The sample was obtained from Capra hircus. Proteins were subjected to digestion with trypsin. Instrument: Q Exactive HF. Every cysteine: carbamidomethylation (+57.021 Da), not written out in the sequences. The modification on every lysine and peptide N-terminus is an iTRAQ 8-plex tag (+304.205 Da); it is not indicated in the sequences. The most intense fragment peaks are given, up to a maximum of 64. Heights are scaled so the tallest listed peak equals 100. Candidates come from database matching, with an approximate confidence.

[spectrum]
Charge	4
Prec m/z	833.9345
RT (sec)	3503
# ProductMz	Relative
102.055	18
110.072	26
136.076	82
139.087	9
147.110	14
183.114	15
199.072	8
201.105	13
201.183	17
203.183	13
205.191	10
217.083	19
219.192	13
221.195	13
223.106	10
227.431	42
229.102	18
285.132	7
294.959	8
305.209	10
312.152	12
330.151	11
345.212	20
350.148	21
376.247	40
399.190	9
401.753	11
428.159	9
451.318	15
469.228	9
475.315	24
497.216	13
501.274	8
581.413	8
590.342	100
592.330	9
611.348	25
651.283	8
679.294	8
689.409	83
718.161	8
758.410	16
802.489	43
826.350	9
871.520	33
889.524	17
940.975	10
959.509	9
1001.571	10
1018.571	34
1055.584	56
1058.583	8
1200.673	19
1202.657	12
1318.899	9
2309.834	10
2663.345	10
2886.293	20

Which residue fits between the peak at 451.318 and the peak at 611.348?
gap=160.030; residue=cysteine (C) with carbamidomethylation; residue mass=160.031

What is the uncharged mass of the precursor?
Mass (neutral) 3331.709 Da, computed as (m/z − 1.00728) × 4.

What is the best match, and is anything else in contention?
AVDVLSELSYAPMTPDHFPSLFCK
Posterior probability: 99%

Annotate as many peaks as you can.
[(451.318, "y1"), (611.348, "y2"), (758.410, "y3"), (1055.584, "y6"), (1202.657, "y7"), (940.975, "y13 2+"), (376.247, "b1"), (475.315, "b2"), (590.342, "b3"), (689.409, "b4"), (802.489, "b5"), (889.524, "b6"), (1018.571, "b7"), (871.520, "b6-H2O"), (1200.673, "b9-H2O"), (199.072, "internal SE-H2O"), (201.105, "internal PM-CO"), (217.083, "internal SE"), (229.102, "internal PM"), (285.132, "internal HF"), (102.055, "immonium E"), (110.072, "immonium H"), (136.076, "immonium Y"), (305.209, "intact tag")]

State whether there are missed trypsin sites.
There are none.